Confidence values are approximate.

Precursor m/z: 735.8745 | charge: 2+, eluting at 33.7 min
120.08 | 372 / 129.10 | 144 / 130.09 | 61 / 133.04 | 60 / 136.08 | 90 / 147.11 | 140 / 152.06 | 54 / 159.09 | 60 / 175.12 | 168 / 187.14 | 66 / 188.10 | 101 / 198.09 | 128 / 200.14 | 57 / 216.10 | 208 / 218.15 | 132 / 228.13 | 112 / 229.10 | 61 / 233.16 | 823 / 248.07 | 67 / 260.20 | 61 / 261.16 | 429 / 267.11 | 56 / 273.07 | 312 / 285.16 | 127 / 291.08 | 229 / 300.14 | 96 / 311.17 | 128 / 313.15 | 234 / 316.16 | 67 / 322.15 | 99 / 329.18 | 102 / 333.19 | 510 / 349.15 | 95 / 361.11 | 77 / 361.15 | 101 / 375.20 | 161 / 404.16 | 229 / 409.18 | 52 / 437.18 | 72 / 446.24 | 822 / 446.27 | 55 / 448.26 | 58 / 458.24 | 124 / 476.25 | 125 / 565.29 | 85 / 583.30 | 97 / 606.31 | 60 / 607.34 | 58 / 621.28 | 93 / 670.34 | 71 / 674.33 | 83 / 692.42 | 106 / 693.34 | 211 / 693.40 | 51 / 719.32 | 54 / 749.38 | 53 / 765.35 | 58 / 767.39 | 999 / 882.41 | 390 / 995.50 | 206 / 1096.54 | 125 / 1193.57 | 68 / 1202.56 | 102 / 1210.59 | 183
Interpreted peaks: 147.11 -> y1 +K, 218.15 -> y2 +A, 446.24 -> y4 +PM, 583.30 -> y5 +H, 670.34 -> y6 +S, 767.39 -> y7 +P, 882.41 -> y8 +D, 995.50 -> y9 +I, 1096.54 -> y10 +T, 1210.59 -> y11 +N, 261.16 -> b2 +FL, 375.20 -> b3 +N, 476.25 -> b4 +T, 129.10 -> y1-H2O, 130.09 -> y1-NH3, 200.14 -> y2-H2O, 749.38 -> y7-H2O, 1193.57 -> y11-NH3, 458.24 -> b4-H2O, 233.16 -> a2, 448.26 -> a4, 188.10 -> internal NT-CO, 198.09 -> internal NT-H2O, 216.10 -> internal NT, 228.13 -> internal LN, 229.10 -> internal PM, 300.14 -> internal PMA, 311.17 -> internal LNT-H2O, 322.15 -> internal PSH, 329.18 -> internal LNT, 437.18 -> internal DPSH, 621.28 -> internal PSHPMA, 120.08 -> Imm-F
Ranked matches:
* FLNTIDPSHPMAK | 0.99
Modified residues: none
Error: +0.5 ppm
Matched intensity: 65%
Cleavages seen: 10 of 12
Species: Homo sapiens
Measured neutral mass: 1469.734 Da
Residues whose order the peaks leave open: F1-L2, P10-M11

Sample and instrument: Sample origin: Homo sapiens. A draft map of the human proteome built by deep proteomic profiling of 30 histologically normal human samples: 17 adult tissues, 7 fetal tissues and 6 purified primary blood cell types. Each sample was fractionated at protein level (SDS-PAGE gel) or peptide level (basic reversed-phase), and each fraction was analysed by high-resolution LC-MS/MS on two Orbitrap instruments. Conditions of this sample: clinical group: histologically normal; time: adult; material: monocytes; extract: basic reversed-phase peptide fractionation; method: basic reversed-phase fractionation, LTQ Orbitrap Elite; fraction: 17. The fragments were produced by HCD.